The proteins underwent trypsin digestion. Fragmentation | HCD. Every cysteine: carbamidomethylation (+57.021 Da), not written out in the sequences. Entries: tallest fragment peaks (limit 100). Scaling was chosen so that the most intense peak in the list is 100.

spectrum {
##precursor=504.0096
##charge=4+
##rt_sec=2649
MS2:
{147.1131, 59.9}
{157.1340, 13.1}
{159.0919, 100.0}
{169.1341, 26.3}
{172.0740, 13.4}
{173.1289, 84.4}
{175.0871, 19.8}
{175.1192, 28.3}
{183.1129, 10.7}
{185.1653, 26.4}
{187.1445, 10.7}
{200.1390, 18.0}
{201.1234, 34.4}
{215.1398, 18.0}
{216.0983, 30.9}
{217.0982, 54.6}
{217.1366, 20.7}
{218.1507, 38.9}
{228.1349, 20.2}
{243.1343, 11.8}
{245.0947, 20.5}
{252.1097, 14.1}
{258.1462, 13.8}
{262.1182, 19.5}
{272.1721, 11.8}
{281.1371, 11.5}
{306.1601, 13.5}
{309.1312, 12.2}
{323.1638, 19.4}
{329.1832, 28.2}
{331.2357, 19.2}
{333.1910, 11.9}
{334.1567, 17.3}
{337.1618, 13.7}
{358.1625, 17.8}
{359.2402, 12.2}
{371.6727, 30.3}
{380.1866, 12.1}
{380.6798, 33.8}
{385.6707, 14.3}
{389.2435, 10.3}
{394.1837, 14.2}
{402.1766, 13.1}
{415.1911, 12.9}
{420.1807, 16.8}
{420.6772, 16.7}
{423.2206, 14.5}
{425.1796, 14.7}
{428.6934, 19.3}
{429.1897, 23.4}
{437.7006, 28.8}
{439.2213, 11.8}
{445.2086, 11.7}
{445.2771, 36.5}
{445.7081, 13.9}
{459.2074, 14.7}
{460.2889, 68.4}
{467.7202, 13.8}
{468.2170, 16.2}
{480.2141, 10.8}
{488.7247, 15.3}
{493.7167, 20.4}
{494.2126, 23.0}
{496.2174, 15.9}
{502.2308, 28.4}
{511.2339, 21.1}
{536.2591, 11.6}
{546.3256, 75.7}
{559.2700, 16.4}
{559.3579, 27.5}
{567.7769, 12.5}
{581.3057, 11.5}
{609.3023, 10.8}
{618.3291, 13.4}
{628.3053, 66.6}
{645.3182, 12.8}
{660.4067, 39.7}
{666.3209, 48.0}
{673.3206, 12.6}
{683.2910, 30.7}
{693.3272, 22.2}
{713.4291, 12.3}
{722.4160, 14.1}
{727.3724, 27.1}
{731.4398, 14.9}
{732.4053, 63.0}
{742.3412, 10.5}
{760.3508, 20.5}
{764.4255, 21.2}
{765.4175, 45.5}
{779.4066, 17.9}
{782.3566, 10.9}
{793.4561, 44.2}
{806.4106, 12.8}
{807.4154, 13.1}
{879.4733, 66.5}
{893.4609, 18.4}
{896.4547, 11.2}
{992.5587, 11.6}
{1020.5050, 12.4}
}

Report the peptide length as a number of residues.
18 residues in total.

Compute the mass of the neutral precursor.
Neutral mass: 2012.009 Da; formula: (m/z − 1.00728) × 4.

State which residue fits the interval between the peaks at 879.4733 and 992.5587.
Delta = 113.0854; match: leucine or isoleucine (L/I) (residue mass 113.0841).

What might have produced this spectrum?
FNGGGHINHSIFWTNLAK
Match probability: 99%

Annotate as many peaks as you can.
y1 +K: 147.1131
y2 +A: 218.1507
y3 +L: 331.2357
y4 +N: 445.2771
y5 +T: 546.3256
y6 +W: 732.4053
y7 +F: 879.4733
y8 +I: 992.5587
b2 +FN: 262.1182
b9²⁺: 467.7202
b10²⁺ +S: 511.2339
b11²⁺ +I: 567.7769
y2-H2O: 200.1390
y2-NH3: 201.1234
b2-NH3: 245.0947
b9-NH3²⁺: 459.2074
b10-H2O²⁺: 502.2308
int GGG: 172.0740
int GGH: 252.1097
int GGGH: 309.1312
int TNL: 329.1832
int WTN: 402.1766
immonium W: 159.0919

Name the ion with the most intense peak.
The annotation at m/z 159.0919 is immonium W, which stands for the immonium ion of tryptophan.